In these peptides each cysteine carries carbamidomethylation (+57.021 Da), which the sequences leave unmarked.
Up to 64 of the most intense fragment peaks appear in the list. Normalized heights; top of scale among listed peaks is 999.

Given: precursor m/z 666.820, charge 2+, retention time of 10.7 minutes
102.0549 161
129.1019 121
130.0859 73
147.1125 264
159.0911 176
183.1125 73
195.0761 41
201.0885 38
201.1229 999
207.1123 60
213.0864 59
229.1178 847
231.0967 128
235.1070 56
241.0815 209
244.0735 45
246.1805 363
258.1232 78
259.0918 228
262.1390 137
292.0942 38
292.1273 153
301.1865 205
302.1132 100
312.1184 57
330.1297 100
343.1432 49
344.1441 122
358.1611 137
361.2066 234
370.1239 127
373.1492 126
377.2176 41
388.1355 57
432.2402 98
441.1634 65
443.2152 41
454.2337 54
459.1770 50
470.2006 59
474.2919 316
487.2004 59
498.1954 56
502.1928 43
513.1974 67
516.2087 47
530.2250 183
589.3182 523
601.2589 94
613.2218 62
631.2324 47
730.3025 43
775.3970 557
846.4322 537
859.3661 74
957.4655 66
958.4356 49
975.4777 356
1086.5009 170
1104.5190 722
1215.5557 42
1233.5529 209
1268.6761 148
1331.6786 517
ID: VEEEAWDLDVK - very high
Modified residues: none
Calculated mass: 1331.6245 Da
Explained intensity: 78%
Precursor neutral mass: 1331.625 Da
Order not shown by the fragments: none
Ions assigned: 147.1125 = y1, 246.1805 = y2, 361.2066 = y3, 474.2919 = y4, 589.3182 = y5, 775.3970 = y6, 846.4322 = y7, 975.4777 = y8, 1104.5190 = y9, 1233.5529 = y10, 229.1178 = b2, 358.1611 = b3, 487.2004 = b4, 129.1019 = y1-H2O, 130.0859 = y1-NH3, 957.4655 = y8-H2O, 1086.5009 = y9-H2O, 1215.5557 = y10-H2O, 201.1229 = a2, 201.0885 = int EA, 231.0967 = int EE-CO, 241.0815 = int EE-H2O, 258.1232 = int AW, 259.0918 = int EE, 302.1132 = int WD, 312.1184 = int EEA-H2O, 330.1297 = int EEA, 344.1441 = int DLD, 370.1239 = int EEE-H2O, 373.1492 = int AWD, 388.1355 = int EEE, 443.2152 = int DLDV, 502.1928 = int EAWD, 516.2087 = int EEAW, 530.2250 = int WDLD, 102.0549 = imm(E), 159.0911 = imm(W)

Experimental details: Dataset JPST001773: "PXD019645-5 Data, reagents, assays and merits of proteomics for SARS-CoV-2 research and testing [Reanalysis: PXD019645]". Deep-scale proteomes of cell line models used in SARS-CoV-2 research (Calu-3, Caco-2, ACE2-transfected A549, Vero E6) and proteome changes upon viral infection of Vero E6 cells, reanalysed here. Proteins were proteolysed with trypsin. The spectra were recorded on Orbitrap Fusion Lumos.